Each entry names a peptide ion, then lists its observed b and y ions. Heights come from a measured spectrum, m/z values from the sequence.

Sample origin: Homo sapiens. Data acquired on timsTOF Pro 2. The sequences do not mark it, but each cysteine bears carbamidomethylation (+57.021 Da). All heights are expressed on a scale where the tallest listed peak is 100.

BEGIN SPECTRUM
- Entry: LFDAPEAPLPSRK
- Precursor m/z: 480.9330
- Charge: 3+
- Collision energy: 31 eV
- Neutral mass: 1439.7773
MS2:
376.1867,10 b3
487.2987,71 y4
497.7876,100 y9++
600.3828,51 y5
697.4355,73 y6
744.3563,75 b7
768.4727,57 y7
841.4091,46 b8
897.5153,66 y8
END SPECTRUM

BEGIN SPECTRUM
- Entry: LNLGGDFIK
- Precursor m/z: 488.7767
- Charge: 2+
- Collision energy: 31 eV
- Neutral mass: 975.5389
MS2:
228.1343,50 b2
407.2653,55 y3
579.3137,25 y5
636.3351,95 y6
717.3566,22 b7
749.4192,100 y7
863.4622,32 y8
END SPECTRUM

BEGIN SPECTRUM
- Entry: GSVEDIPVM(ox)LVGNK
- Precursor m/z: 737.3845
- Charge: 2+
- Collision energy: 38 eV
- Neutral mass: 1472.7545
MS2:
318.1772,41 y3
488.1987,81 b5
601.2828,100 b6
677.3651,71 y6
698.3356,50 b7
873.4863,81 y8
944.4393,88 b9
986.5703,26 y9
1101.5973,41 y10
1230.6399,30 y11
END SPECTRUM

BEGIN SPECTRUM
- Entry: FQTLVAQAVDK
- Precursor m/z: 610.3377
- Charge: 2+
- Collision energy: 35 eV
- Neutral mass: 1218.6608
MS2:
262.1397,69 y2
276.1343,78 b2
377.1819,56 b3
432.2453,51 y4
490.2660,86 b4
560.3038,38 y5
631.3409,49 y6
730.4094,69 y7
843.4935,41 y8
859.4672,49 b8
944.5411,100 y9
END SPECTRUM

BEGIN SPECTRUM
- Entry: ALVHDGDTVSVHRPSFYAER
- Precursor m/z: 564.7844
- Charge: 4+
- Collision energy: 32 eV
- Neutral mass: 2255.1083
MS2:
581.7913,42 y9++
631.3254,41 y10++
674.8415,100 y11++
708.3311,46 b7
724.3757,51 y12++
772.3624,37 y6
809.3788,48 b8
869.4152,62 y7
908.4472,47 b9
1093.0428,6 y19++
1094.5476,30 b11
END SPECTRUM

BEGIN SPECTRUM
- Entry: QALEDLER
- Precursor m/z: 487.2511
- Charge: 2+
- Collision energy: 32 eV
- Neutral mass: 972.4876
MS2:
304.1616,37 y2
417.2456,40 y3
532.2725,98 y4
661.3151,89 y5
774.3992,100 y6
845.4363,27 y7
END SPECTRUM

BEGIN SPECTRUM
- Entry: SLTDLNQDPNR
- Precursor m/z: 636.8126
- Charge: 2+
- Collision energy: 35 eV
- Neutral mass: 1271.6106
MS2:
417.1980,68 b4
629.3002,100 y5
856.4272,59 y7
887.4105,23 b8
971.4541,65 y8
1072.5018,65 y9
END SPECTRUM

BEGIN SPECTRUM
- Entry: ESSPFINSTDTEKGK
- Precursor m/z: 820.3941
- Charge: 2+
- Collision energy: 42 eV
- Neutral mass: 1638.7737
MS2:
661.3192,100 b6
778.3941,22 y7
862.3941,30 b8
865.4261,27 y8
963.4418,65 b9
979.4691,71 y9
1092.5531,36 y10
1336.6743,57 y12
END SPECTRUM

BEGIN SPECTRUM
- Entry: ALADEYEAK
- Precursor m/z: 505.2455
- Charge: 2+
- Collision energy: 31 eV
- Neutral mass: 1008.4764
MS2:
347.1925,53 y3
371.1925,48 b4
510.2558,42 y4
639.2985,100 y5
754.3254,97 y6
825.3625,94 y7
938.4465,60 y8
END SPECTRUM

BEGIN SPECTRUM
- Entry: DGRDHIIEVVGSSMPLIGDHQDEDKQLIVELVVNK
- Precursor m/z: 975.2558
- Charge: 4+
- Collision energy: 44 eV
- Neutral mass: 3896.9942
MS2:
291.1250,35 b5++
347.6670,44 b6++
404.2090,37 b7++
444.1837,23 b4
459.2926,23 y4
468.7303,42 b8++
518.2645,100 b9++
567.7988,28 b10++
596.3094,46 b11++
639.8255,40 b12++
641.9083,56 y11++
683.3415,37 b13++
694.3267,11 b6
701.4192,34 y6
748.8618,30 b14++
800.4876,21 y7
807.4108,41 b7
910.4722,31 b17++
913.5717,22 y8
936.4534,20 b8
996.4964,9 b19++
1026.6558,14 y9
1035.5217,7 b9
1040.0394,19 y18++
1096.5815,33 y19++
1201.6499,26 y21++
1267.1702,40 y22++
1310.6862,19 y23++
1354.2021,30 y24++
1382.7129,27 y25++
1432.2471,43 y26++
1496.7162,24 b14
1546.3026,23 y28++
END SPECTRUM

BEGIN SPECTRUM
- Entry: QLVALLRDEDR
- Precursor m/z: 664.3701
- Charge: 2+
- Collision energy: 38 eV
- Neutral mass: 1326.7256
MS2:
290.1459,76 y2
341.2183,44 b3
419.1885,100 y3
534.2155,62 y4
690.3165,60 y5
794.5247,60 b7
803.4006,46 y6
909.5516,32 b8
1038.5942,21 b9
1086.5902,44 y9
1153.6212,13 b10
END SPECTRUM

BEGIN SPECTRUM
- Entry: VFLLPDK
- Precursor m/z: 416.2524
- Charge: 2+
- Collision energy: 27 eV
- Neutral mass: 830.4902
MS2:
262.1397,38 y2
359.1925,100 y3
360.2282,33 b3
472.2766,47 y4
585.3607,59 y5
732.4291,54 y6
END SPECTRUM

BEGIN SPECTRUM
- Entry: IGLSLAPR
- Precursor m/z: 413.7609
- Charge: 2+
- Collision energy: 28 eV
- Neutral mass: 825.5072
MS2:
284.1969,27 b3
371.2289,34 b4
484.3130,100 b5
543.3250,57 y5
656.4090,76 y6
713.4304,82 y7
END SPECTRUM

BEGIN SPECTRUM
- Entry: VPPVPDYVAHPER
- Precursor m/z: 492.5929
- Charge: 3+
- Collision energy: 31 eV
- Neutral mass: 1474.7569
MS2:
294.1812,64 b3
401.2143,100 y3
436.2247,75 y7++
538.2732,54 y4
538.2822,36 b10++
542.2645,68 y9++
591.7988,80 y10++
609.3104,86 y5
688.8515,84 y12++
768.3926,43 b7
871.4421,32 y7
986.4690,7 y8
1075.5571,38 b10
1083.5217,52 y9
END SPECTRUM